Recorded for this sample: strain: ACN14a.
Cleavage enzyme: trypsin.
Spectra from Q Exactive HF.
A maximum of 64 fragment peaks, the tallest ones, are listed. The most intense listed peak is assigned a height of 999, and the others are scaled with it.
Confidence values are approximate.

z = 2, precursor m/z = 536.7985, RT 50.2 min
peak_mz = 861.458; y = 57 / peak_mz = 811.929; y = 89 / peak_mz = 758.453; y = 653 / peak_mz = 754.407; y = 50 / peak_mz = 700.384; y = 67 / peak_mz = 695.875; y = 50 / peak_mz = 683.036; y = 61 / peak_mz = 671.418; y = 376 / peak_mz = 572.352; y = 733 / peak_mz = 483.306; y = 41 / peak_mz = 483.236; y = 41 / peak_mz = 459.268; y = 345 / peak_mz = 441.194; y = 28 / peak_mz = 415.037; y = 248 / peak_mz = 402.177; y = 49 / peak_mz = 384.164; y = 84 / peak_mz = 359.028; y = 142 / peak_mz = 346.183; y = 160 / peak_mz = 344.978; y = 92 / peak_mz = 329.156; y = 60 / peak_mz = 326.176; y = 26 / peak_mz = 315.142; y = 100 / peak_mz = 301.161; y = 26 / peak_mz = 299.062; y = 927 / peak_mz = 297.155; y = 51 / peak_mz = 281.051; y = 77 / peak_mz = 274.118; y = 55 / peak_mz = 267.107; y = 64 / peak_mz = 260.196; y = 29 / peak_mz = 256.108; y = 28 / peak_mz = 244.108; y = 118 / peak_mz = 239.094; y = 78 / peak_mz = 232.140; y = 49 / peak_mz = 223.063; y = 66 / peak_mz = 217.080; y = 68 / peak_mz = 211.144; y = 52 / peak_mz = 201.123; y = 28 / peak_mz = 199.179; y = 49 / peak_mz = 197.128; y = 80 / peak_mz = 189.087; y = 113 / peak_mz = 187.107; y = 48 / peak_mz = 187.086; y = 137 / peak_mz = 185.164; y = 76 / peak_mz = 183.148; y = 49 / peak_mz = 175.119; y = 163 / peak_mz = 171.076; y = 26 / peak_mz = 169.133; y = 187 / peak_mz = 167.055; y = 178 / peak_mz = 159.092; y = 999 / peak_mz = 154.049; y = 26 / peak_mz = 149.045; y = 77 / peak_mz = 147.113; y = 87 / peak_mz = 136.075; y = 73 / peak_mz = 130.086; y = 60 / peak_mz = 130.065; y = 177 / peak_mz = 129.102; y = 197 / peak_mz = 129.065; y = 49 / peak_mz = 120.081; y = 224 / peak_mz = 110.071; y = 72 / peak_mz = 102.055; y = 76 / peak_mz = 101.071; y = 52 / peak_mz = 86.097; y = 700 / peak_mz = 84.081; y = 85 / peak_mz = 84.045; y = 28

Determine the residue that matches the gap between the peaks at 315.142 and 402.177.
The residue mass of serine (S) is 87.032, which matches the gap of 87.035.

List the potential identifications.
AGWSVLINGR
Confidence: 99%

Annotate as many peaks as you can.
159.092 -> imm W, 572.352 -> y5, 86.097 -> imm L/I, 758.453 -> y7, 671.418 -> y6, 459.268 -> y4, 175.119 -> y1, 346.183 -> y3, 244.108 -> int(GW), 315.142 -> b3, 384.164 -> b4-H2O, 329.156 -> y3-NH3, 274.118 -> int(WS), 101.071 -> a2, 232.140 -> y2, 402.177 -> b4, 129.065 -> b2, 187.107 -> int(SV), 483.236 -> b5-H2O, 256.108 -> int(WS-H2O)

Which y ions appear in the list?
y1, y2, y3, y4, y5, y6 and y7.

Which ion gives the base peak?
m/z 159.092 corresponds to imm W, i.e. the immonium ion of tryptophan.

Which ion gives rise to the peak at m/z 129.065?
m/z 129.065: b2, the first 2 residues (AG), charge 1+.